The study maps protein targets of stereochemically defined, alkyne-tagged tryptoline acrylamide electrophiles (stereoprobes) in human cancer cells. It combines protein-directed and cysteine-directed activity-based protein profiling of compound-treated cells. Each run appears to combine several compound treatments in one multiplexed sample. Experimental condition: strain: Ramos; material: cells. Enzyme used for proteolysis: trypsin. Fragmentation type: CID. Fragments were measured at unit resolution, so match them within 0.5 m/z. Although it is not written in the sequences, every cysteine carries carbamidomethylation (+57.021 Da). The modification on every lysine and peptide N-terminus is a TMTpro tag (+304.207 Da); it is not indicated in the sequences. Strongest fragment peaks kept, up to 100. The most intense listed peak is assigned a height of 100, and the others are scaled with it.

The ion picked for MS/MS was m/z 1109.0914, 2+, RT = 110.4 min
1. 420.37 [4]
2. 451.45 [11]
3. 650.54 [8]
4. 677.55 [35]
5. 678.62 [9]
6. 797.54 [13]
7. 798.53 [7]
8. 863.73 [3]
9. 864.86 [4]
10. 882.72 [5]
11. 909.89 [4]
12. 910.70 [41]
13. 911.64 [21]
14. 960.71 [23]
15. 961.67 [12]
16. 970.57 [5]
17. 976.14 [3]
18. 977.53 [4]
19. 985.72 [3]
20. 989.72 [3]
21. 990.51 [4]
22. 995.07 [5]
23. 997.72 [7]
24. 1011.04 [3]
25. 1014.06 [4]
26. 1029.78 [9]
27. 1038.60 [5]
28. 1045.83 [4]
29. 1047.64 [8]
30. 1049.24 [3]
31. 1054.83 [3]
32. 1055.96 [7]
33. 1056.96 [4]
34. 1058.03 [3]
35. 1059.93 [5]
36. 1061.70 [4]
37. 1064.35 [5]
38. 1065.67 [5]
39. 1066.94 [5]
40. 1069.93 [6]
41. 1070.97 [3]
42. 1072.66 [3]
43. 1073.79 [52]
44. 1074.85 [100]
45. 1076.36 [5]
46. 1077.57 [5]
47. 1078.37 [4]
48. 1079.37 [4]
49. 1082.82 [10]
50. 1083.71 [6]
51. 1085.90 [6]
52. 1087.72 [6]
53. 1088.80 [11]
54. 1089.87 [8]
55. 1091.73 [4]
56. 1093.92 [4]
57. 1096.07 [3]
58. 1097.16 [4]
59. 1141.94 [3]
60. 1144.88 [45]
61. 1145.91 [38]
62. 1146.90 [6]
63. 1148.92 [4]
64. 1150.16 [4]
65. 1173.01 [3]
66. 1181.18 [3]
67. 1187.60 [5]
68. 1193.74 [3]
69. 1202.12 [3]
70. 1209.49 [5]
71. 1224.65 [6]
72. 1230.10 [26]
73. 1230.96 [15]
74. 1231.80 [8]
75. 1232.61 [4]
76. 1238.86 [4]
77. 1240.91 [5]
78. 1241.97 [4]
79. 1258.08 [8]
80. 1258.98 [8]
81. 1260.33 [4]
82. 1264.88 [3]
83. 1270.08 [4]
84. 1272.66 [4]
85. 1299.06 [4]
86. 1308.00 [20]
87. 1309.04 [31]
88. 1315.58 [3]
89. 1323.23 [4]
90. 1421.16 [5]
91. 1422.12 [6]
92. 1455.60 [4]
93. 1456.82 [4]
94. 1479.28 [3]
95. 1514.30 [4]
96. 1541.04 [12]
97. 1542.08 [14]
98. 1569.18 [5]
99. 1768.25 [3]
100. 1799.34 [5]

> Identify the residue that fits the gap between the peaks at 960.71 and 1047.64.
Subtraction gives 86.93, which matches the residue mass of serine (S) (87.03).

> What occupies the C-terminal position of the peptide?
Residue: lysine (K).

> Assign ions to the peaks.
1073.79,b6
1144.88,y7
910.70,b5
1145.91,y7 M+1
677.55,y3
960.71,y5
911.64,b5 M+1
1308.00,y8
1542.08,b10 M+1
797.54,b4
1541.04,b10
961.67,y5 M+1
451.45,y1
678.62,y3 M+1
1029.78,y6-H2O
1047.64,y6
1258.08,b8
650.54,b3
798.53,b4 M+1
882.72,a5
420.37,b1
863.73,y4

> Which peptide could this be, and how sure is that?
DTEFIYPSPWPEK, 99%

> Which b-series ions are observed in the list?
b1, b3, b4, b5, b6, b8 and b10.